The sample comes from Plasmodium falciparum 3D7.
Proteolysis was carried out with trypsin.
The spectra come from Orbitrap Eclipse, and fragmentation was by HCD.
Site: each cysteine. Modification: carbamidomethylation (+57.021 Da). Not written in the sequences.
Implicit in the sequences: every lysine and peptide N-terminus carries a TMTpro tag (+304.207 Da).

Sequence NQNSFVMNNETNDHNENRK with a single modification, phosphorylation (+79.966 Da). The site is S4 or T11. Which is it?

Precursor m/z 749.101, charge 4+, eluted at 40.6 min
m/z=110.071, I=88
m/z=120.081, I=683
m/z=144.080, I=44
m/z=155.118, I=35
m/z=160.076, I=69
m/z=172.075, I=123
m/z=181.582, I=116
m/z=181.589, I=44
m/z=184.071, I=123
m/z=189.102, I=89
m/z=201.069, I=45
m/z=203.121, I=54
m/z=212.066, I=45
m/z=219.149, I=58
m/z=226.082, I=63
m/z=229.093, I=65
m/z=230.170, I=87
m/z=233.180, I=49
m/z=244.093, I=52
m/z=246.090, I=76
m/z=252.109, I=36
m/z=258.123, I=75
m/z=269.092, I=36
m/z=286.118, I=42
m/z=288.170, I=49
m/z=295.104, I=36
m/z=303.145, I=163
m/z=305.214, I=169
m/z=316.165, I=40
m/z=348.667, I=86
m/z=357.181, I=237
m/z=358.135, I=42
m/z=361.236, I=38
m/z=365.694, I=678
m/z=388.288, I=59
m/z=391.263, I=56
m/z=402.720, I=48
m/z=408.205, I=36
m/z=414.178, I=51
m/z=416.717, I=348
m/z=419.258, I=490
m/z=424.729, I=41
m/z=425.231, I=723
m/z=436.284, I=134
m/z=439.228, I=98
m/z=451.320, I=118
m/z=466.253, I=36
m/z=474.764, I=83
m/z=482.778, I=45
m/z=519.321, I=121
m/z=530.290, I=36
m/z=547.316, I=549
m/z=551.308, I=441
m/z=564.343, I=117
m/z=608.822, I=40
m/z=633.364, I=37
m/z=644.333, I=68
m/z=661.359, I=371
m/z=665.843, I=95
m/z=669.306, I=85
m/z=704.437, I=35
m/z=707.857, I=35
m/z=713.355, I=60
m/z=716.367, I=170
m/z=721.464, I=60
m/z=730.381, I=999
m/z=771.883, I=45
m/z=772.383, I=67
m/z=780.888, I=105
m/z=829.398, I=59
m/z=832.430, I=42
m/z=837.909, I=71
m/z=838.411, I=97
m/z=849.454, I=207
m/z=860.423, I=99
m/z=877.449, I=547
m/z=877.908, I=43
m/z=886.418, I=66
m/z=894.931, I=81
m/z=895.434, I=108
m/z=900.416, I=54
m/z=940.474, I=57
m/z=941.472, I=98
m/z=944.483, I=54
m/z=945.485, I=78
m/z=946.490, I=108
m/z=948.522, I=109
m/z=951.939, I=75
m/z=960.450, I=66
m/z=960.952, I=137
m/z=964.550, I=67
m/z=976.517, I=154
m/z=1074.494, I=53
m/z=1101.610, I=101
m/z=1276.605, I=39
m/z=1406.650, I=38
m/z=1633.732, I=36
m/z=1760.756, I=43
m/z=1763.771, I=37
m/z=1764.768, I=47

The fragment evidence, y9^2 at 716.367, y10^2 at 780.888 and y12^2 at 894.931, agrees with S4 but not with T11. So it is S4: NQNS[Phospho]FVMNNETNDHNENRK.

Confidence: 99%
Labelled peaks:
H immonium 110.071
F immonium 120.081
NE-H2O internal 226.082
NN internal 229.093
NE internal 244.093
MN internal 246.090
HN internal 252.109
intact tag 305.214
NNE internal 358.135
y3^2 361.236
a1 391.263
b1 419.258
y1 451.320
y5^2 482.778
a2 519.321
b2-NH3 530.290
b2 547.316
y6^2 551.308
y7^2 608.822
a3 633.364
b3-NH3 644.333
b3 661.359
y8^2 665.843
y3-NH3 704.437
y9-NH3^2 707.857
y9^2 716.367
y3 721.464
b4-H3PO4 730.381
y10-H2O^2 771.883
y10-H2O^2+i 772.383
y10^2 780.888
y11-NH3^2 829.398
y11^2 837.909
y11^2+i 838.411
b5-H3PO4 877.449
y12-NH3^2 886.418
y12^2 894.931
y12^2+i 895.434
y13-NH3^2 951.939
y13^2 960.450
y13^2+i 960.952
y5 964.550
b6-H3PO4 976.517
b6 1074.494
y6 1101.610